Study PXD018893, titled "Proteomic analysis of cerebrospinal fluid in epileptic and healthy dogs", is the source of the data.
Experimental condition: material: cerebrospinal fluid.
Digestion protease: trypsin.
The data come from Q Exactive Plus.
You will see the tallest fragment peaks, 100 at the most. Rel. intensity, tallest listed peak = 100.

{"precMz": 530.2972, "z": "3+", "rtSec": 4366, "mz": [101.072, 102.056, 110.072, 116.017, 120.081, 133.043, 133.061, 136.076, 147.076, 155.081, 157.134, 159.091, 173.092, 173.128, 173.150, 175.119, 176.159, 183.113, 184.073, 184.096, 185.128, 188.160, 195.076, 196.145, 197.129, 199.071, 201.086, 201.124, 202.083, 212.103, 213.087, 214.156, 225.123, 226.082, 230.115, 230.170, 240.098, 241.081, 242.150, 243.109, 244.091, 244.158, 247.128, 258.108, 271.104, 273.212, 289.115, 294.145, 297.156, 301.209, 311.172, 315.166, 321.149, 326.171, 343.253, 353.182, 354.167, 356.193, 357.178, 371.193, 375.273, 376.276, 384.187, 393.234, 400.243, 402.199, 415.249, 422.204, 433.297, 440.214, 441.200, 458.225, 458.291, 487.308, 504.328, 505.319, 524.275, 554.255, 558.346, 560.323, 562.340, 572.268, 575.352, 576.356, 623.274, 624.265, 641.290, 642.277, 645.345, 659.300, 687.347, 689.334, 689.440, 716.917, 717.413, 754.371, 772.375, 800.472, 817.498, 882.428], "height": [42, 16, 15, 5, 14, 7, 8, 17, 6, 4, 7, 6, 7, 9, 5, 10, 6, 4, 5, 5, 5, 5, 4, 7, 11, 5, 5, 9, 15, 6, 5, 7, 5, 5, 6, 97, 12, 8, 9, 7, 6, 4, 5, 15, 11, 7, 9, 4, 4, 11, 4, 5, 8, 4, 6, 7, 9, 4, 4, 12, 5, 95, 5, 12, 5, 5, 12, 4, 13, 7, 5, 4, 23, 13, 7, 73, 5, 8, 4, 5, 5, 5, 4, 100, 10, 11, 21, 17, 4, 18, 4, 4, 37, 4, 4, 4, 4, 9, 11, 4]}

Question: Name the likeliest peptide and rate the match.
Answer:
1. QELSNSLQIAEK[TMT6plex] | near certain

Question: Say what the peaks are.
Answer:
101.07	a1
102.06	immonium E
157.13	internal IA-CO
173.09	internal AE-CO
173.13	internal LS-CO
183.11	internal LS-H2O
184.07	internal SN-H2O
185.13	internal IA
201.09	internal AE
201.12	internal LS
202.08	internal SN
214.16	internal LQ-CO
230.12	a2
230.17	tag ion
240.10	b2-H2O
241.08	b2-NH3
242.15	internal LQ
244.16	y2-H2O++
258.11	b2
271.10	internal SNS-H2O
289.12	internal SNS
297.16	internal LSN-H2O
315.17	internal LSN
353.18	b3-H2O
354.17	b3-NH3
371.19	b3
376.28	y1
402.20	internal LSNS
440.21	b4-H2O
441.20	b4-NH3
458.23	b4
487.31	y2-H2O
505.32	y2
554.26	b5-H2O
558.35	y3-H2O
572.27	b5
576.36	y3
641.29	b6-H2O
642.28	b6-NH3
659.30	b6
689.44	y4
754.37	b7-H2O
800.47	y5-NH3
817.50	y5
882.43	b8-H2O

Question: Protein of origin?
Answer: Clusterin (CLU, P25473), residues 321 to 332.